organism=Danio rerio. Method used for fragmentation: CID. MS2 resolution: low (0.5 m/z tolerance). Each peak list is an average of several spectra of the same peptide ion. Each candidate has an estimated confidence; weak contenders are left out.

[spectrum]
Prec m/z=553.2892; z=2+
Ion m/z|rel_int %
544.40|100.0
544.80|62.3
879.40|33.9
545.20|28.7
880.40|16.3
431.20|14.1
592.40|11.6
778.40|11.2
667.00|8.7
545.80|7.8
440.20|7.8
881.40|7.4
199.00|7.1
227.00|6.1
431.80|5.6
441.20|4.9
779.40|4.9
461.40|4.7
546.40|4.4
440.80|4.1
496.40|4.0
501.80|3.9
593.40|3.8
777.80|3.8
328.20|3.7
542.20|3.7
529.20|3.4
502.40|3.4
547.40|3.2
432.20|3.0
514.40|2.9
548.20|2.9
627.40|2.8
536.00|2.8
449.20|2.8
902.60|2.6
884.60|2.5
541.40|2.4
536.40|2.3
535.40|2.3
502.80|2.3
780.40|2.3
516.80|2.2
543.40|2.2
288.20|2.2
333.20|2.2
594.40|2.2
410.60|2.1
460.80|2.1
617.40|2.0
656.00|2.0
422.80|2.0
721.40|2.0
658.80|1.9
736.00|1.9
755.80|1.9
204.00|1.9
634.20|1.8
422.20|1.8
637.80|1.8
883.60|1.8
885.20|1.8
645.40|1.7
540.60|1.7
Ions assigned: 333.20 y3 +EGK; 461.40 y4 +Q; 592.40 y5 +M; 778.40 y6 +W; 879.40 y7 +T; 328.20 b3 +LLT; 514.40 b4 +W; 645.40 b5 +M; 902.60 b7 +QE; 431.20 y7-H2O^2; 496.40 b4-H2O; 627.40 b5-H2O; 884.60 b7-H2O; 544.40 parent-H2O^2; 593.40 y5 iso1; 779.40 y6 iso1; 880.40 y7 iso1
Putative peptide: LLTWMQEGK
How sure: very strong
PTMs: none
Matched intensity: 48%
Residues whose order the peaks leave open: G8-K9